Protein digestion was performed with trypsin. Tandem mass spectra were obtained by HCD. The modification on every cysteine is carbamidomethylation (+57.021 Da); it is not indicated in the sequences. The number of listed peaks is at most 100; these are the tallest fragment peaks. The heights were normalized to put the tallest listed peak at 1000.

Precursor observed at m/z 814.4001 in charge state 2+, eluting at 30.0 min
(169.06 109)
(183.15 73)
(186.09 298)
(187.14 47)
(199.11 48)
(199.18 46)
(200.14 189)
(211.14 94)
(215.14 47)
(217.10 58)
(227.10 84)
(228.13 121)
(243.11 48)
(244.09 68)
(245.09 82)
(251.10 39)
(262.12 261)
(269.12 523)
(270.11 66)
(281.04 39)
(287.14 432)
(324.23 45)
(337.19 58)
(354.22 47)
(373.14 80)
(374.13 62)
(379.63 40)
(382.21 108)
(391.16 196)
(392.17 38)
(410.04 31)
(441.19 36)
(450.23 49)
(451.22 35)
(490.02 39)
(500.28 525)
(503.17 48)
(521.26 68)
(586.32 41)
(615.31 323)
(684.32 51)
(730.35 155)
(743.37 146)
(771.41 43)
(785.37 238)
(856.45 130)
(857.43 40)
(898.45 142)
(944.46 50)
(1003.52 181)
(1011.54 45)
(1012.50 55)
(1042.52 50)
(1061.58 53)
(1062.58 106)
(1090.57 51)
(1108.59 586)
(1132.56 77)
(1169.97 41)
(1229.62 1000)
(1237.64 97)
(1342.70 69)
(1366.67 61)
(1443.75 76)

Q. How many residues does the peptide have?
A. 14 residues long.

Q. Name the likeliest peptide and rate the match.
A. FNEEPLITYASESK - 0.99

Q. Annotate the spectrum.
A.
b2-NH3+	245.09
b2+	262.12
internal PLI	324.23
internal NEE	373.14
b3-NH3+	374.13
b3+	391.16
y4+	450.23
b4-NH3+	503.17
y5+	521.26
y6+	684.32
b6+	730.35
y7+	785.37
y8+	898.45
b8+	944.46
y9+	1011.54
y10-H2O+	1090.57
y10+	1108.59
y11+	1237.64
y12+	1366.67
Likely also present: GQTLPEFIQDPNAAK, 2+, precursor 814.92. Ions: b2+ 186.09, b3+ 287.14, y5+ 500.28, y6+ 615.31, y7+ 743.37, y8+ 856.45, y9+ 1003.52, y10+ 1132.56, y11+ 1229.62, y12+ 1342.70, y13+ 1443.75